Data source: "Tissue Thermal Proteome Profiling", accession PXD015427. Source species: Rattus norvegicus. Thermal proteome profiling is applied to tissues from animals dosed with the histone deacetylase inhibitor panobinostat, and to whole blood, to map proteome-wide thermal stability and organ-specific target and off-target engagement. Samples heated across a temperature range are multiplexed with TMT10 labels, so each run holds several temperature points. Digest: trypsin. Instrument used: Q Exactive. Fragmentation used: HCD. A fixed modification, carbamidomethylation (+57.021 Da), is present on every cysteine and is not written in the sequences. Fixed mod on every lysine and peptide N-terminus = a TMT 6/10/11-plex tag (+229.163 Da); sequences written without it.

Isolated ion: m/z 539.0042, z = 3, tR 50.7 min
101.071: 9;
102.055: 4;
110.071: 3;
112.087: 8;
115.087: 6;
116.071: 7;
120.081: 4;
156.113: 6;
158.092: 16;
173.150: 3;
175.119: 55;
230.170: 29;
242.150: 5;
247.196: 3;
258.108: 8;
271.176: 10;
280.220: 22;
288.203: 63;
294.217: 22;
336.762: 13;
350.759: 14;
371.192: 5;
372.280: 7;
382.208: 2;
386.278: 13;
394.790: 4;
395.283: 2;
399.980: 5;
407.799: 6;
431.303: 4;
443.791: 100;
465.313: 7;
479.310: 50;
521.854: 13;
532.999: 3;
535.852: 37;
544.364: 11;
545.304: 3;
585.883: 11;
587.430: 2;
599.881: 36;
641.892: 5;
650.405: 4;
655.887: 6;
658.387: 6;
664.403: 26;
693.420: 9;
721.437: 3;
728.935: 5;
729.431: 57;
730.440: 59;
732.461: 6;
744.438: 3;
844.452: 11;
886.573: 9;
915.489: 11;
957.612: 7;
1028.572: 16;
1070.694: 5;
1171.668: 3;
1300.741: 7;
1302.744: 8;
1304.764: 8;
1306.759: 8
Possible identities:
1. GKLEALQELR [weak]
2. KGLELAQELR [very weak]
3. GKLELAQELR [very weak]
The order of two neighbouring residues is in doubt.
Measured neutral mass: 1613.991 Da
Peak annotations (top candidate):
101.071: 9 (Imm-Q);
102.055: 4 (Imm-E);
110.071: 3 (unknown);
112.087: 8 (Imm-R-NH3);
115.087: 6 (unknown);
116.071: 7 (unknown);
120.081: 4 (unknown);
156.113: 6 (unknown);
158.092: 16 (y1-NH3+);
173.150: 3 (unknown);
175.119: 55 (y1+);
230.170: 29 (tag ion);
242.150: 5 (internal LQ);
247.196: 3 (unknown);
258.108: 8 (internal QE);
271.176: 10 (y2-NH3+);
280.220: 22 (unknown);
288.203: 63 (y2+);
294.217: 22 (unknown);
336.762: 13 (unknown);
350.759: 14 (unknown);
371.192: 5 (internal LQE);
372.280: 7 (unknown);
382.208: 2 (unknown);
386.278: 13 (unknown);
394.790: 4 (unknown);
395.283: 2 (unknown);
399.980: 5 (unknown);
407.799: 6 (unknown);
431.303: 4 (unknown);
443.791: 100 (b4++);
465.313: 7 (unknown);
479.310: 50 (b5++);
521.854: 13 (unknown);
532.999: 3 (parent-H2O+++);
535.852: 37 (b6++);
544.364: 11 (unknown);
545.304: 3 (y4+);
585.883: 11 (unknown);
587.430: 2 (unknown);
599.881: 36 (b7++);
641.892: 5 (unknown);
650.405: 4 (unknown);
655.887: 6 (b8-NH3++);
658.387: 6 (y5+);
664.403: 26 (b8++);
693.420: 9 (unknown);
721.437: 3 (unknown);
728.935: 5 (unknown);
729.431: 57 (y6+);
730.440: 59 (unknown);
732.461: 6 (unknown);
744.438: 3 (unknown);
844.452: 11 (unknown);
886.573: 9 (b4+);
915.489: 11 (unknown);
957.612: 7 (b5+);
1028.572: 16 (unknown);
1070.694: 5 (b6+);
1171.668: 3 (unknown);
1300.741: 7 (unknown);
1302.744: 8 (unknown);
1304.764: 8 (unknown);
1306.759: 8 (unknown)